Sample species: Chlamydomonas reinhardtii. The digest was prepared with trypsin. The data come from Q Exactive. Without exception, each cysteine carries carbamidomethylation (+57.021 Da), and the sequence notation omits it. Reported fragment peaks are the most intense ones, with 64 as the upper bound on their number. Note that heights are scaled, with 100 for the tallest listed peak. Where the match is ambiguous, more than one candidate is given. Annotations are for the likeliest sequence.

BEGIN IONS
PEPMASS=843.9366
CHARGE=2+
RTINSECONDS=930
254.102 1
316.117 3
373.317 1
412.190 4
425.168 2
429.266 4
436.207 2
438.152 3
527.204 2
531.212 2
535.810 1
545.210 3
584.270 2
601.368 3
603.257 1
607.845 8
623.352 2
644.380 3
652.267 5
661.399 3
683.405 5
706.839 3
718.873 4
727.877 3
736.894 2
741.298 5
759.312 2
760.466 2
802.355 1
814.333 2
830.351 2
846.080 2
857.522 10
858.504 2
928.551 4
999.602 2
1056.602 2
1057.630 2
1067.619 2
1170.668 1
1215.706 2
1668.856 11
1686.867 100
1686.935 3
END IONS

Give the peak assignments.
ion	m/z
y6	661.399
y7 +V	760.466
y8 +P	857.522
y8 2+	429.266
y9 +A	928.551
y10 +A	999.602
y11 +G	1056.602
y13 2+ +GT	607.845
y15 2+ +EE	736.894
b8	759.312
b9 +A	830.351
y6-NH3	644.380
y15-H2O 2+	727.877
b8-H2O	741.298
a9	802.355
precursor	1686.867

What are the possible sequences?
  DVEEGTGAAPVKGSTIR (0.99)

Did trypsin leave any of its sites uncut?
n = 1; after K12.

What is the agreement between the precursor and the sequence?
That is an error of +0.1 ppm, since the calculated m/z is 843.9365.